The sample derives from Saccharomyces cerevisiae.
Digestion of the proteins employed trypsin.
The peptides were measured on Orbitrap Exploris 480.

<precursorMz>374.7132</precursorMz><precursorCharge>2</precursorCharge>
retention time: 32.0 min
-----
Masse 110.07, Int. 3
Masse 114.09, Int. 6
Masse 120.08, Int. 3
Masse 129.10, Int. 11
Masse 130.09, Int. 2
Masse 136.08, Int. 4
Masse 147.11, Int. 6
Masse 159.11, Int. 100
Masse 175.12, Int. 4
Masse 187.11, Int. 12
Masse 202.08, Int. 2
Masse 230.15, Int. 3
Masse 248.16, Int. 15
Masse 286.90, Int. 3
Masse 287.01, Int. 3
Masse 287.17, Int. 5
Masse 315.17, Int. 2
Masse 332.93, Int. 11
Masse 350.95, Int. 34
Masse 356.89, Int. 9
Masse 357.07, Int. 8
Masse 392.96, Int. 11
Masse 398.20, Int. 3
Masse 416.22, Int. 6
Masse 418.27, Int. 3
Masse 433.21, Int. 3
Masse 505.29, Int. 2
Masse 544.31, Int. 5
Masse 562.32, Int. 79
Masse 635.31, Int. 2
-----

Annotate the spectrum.
a2 (159.11), y6 (562.32), y2 (248.16), b2 (187.11), y1-H2O (129.10), y1 (147.11), y6-H2O (544.31), y2-H2O (230.15), y4 (418.27), internal GSG (202.08), y1-NH3 (130.09), internal GSGL (315.17), y5 (505.29)

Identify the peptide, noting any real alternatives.
1. SVGSGLTK, high, 98%

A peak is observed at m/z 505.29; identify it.
The peak at m/z 505.29 is assigned to y5, which represents the last 5 residues (SGLTK), charge 1+.